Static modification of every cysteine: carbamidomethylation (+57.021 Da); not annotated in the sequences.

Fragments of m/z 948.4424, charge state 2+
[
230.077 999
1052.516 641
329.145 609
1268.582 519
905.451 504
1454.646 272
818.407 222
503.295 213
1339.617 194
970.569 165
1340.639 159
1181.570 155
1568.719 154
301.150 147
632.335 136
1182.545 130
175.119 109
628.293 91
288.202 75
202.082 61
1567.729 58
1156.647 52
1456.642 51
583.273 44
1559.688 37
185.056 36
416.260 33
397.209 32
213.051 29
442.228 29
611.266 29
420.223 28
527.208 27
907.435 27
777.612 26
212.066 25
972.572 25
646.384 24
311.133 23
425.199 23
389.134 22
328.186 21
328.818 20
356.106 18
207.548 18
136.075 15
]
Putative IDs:
- DNVLDASEFSWESQLR (confident, 99%)
Mods: none
Molecular formula: C82H122N22O30
Calculated mass: 1894.8697 Da
Intensity explained: 82%
Backbone bonds with an ion: 14 of 15
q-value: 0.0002
Protein's organism: Drosophila melanogaster
Stretches of unproven order: D1-N2
Assigned peaks: 175.119 -> y1+; 202.082 -> a2+; 212.066 -> b2-H2O+; 213.051 -> b2-NH3+; 230.077 -> b2+; 288.202 -> y2+; 301.150 -> a3+; 311.133 -> b3-H2O+; 328.186 -> VLD internal; 329.145 -> b3+; 416.260 -> y3+; 425.199 -> b4-NH3+; 442.228 -> b4+; 503.295 -> y4+; 611.266 -> b6-NH3+; 628.293 -> b6+; 632.335 -> y5+; 818.407 -> y6+; 905.451 -> y7+; 1052.516 -> y8+; 1181.570 -> y9+; 1268.582 -> y10+; 1339.617 -> y11+; 1454.646 -> y12+; 1567.729 -> y13+

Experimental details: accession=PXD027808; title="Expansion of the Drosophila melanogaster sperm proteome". The sample analysed here came from Drosophila melanogaster. Proteolytic enzyme: trypsin. Measurements were performed with Q Exactive as the instrument.